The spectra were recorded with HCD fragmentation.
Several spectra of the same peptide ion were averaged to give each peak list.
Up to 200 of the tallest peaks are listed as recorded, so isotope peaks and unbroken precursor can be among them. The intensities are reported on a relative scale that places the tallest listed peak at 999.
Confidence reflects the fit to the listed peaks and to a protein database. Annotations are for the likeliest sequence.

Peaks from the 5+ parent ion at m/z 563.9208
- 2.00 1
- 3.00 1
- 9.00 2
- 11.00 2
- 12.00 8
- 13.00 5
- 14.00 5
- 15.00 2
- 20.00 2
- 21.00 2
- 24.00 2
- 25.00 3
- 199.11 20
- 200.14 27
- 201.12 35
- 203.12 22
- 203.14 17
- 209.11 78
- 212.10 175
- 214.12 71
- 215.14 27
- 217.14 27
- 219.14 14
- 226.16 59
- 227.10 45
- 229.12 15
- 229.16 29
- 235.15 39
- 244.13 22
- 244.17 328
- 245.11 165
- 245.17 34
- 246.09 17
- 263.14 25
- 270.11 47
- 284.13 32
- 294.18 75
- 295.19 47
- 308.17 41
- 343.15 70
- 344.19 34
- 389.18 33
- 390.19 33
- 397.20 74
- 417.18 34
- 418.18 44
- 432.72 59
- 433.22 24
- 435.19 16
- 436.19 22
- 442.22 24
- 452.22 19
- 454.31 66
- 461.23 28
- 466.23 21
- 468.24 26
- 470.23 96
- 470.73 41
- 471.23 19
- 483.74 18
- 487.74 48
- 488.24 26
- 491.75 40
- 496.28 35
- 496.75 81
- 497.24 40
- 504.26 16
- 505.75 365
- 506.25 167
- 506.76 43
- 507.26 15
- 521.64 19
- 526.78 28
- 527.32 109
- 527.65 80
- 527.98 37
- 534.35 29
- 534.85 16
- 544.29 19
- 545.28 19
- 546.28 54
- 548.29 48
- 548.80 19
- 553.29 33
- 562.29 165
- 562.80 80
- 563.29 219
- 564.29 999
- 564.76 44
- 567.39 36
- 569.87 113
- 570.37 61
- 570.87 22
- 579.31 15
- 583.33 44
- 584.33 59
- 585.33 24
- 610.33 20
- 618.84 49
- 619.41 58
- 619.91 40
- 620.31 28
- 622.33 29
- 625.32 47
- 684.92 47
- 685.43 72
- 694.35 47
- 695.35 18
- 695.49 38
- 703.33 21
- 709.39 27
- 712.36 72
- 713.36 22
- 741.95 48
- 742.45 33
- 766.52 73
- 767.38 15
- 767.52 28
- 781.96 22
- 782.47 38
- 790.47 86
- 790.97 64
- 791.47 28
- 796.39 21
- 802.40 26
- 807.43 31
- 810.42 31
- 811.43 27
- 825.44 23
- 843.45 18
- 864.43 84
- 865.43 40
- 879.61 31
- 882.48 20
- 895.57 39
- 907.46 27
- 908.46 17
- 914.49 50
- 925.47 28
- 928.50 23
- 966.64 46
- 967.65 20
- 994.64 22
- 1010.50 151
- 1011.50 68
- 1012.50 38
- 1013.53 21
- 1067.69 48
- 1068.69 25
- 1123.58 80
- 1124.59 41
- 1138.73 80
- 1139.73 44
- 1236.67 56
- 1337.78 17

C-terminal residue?
It is lysine (K).

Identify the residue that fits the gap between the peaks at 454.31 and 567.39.
Observed 113.08, residue mass 113.08, matched to leucine or isoleucine (L/I).

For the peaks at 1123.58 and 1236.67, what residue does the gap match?
gap=113.09; residue=leucine or isoleucine (L/I); residue mass=113.08

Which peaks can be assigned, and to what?
244.17: y2 +PK, 454.31: y4 +PI, 567.39: y5 +L, 695.49: y6 +K, 766.52: y7 +A, 879.61: y8 +L, 966.64: y9 +S, 1067.69: y10 +T, 534.35: y10++, 1138.73: y11 +A, 569.87: y11++, 684.92: y13++ +MV, 741.95: y14++ +N, 790.47: y15++ +P, 527.32: y15+++, 209.11: b2 +AH, 308.17: b3 +V, 622.33: b6 +KGE, 470.23: b9++ +STE, 1010.50: b10 +A, 505.75: b10++, 1123.58: b11 +L, 562.29: b11++, 1236.67: b12 +L, 618.84: b12++, 226.16: y2-H2O, 781.96: y15-NH3++, 397.20: b8-NH3++, 461.23: b9-H2O++, 496.75: b10-H2O++, 553.29: b11-H2O++, 610.33: b12-NH3++, 200.14: internal-AK, 201.12: internal-SL, 212.10: internal-PN, 246.09: internal-NM, 343.15: internal-PNM, 442.22: internal-PNMV, 245.17: y2 isotope, 470.73: b9++ isotope, 471.23: b9++ 2nd isotope, 497.24: b10-H2O++ isotope, 506.25: b10++ isotope, 506.76: b10++ 2nd isotope, 507.26: b10++ 3rd isotope, 527.65: y15+++ isotope, 527.98: y15+++ 2nd isotope, 534.85: y10++ isotope, 562.80: b11++ isotope, 570.37: y11++ isotope, 570.87: y11++ 2nd isotope, 685.43: y13++ isotope, 742.45: y14++ isotope, 767.52: y7 isotope, 782.47: y15-NH3++ isotope, 790.97: y15++ isotope, 791.47: y15++ 2nd isotope, 967.65: y9 isotope, 1011.50: b10 isotope, 1012.50: b10 2nd isotope, 1068.69: y10 isotope, 1124.59: b11 isotope, 1139.73: y11 isotope

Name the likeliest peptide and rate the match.
AHVKGESTEALLPNMVATSLAKLPIPK (firm, 99%)

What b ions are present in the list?
b2, b3, b6, b9, b10, b11 and b12.

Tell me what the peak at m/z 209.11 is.
The identity of the m/z 209.11 peak is b2: the first 2 residues (AH), charge 1+.

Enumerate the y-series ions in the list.
y2, y4, y5, y6, y7, y8, y9, y10, y11, y13, y14 and y15.